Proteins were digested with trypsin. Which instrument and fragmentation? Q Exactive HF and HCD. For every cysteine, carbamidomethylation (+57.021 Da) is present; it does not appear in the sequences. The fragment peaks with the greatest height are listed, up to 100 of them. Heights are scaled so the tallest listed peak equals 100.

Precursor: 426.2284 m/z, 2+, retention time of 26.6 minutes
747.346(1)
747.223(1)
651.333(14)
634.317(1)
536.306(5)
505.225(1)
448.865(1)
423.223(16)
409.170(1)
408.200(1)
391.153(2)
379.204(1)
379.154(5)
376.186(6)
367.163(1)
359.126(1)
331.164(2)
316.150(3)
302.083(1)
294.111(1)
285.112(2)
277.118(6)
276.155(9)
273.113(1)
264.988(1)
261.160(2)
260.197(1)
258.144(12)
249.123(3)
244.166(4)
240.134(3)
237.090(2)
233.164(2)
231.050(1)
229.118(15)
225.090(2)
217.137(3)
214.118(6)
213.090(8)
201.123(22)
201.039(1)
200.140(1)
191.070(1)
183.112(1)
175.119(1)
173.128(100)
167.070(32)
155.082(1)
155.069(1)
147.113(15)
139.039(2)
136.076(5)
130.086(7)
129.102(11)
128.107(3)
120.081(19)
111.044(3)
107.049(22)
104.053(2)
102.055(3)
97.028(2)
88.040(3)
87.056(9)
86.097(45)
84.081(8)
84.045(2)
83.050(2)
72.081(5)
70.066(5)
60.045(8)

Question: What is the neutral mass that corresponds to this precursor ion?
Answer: 850.442 Da; that is (m/z − 1.00728) times 2.

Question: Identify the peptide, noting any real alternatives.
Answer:
1. SLDIFEK, 0.98

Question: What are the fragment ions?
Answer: 60.045 is a1 | 84.045 is imm E-H2O | 84.081 is imm K-NH3 | 86.097 is imm L/I | 88.040 is imm D | 102.055 is imm E | 120.081 is imm F | 129.102 is y1-H2O | 130.086 is y1-NH3 | 147.113 is y1 | 173.128 is a2 | 183.112 is b2-H2O | 201.123 is b2 | 229.118 is int(LD) | 233.164 is int(IF-CO) | 249.123 is int(FE-CO) | 258.144 is y2-H2O | 261.160 is int(IF) | 276.155 is y2 | 277.118 is int(FE) | 316.150 is b3 | 376.186 is int(DIF) | 423.223 is y3 | 505.225 is int(DIFE) | 536.306 is y4 | 651.333 is y5

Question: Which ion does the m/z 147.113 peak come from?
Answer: The ion at m/z 147.113 is y1, corresponding to the last residue (K), charge 1+.

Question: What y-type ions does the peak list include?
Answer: y1, y2, y3, y4 and y5.